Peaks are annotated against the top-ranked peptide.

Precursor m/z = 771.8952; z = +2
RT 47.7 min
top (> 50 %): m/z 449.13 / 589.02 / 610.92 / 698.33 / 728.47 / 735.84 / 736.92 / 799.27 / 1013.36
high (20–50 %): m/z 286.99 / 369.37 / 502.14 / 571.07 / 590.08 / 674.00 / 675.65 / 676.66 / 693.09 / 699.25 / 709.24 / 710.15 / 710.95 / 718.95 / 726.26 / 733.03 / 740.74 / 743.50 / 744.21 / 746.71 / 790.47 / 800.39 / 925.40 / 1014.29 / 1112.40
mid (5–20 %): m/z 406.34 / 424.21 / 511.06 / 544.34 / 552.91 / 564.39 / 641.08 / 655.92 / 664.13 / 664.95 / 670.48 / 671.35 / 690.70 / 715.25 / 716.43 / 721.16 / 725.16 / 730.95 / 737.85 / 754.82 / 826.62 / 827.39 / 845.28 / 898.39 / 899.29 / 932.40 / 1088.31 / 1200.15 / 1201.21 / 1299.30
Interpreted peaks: {"y6": 698.33, "y7": 799.27, "y8": 898.39, "y9": 1013.36, "y10": 1112.40, "y13(2+)": 728.47, "b7": 744.21, "b8": 845.28, "b7-18": 726.26, "a5": 502.14, "y6 iso1": 699.25, "y7 iso1": 800.39, "y9 iso1": 1014.29}
Sequences that fit:
1. STEIVDVTPEEVPK 99%
Mass error: -4.3 ppm | Share of listed intensity explained: 27% | Backbone bonds with an ion: 6 of 13 | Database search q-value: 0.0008 | Protein: UDP-2,3-diacylglucosamine hydrolase (lpxH, Q88IU7) | Location: 167-180 | Taxon: Pseudomonas putida

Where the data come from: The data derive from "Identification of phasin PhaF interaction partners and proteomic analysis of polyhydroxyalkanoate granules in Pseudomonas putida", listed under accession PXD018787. The specimen is from Pseudomonas putida KT2440. Recorded for this sample: strain: KT2440; material: PHA granules; medium: M63 nitrogen-limited minimal medium with 15 mM sodium octanoate; time: 24 hours; extract: glycerol gradient granule isolation. Proteins were subjected to digestion with trypsin. Spectra were recorded on LTQ Orbitrap Velos using CID fragmentation. Fragment m/z values are accurate only to about 0.5.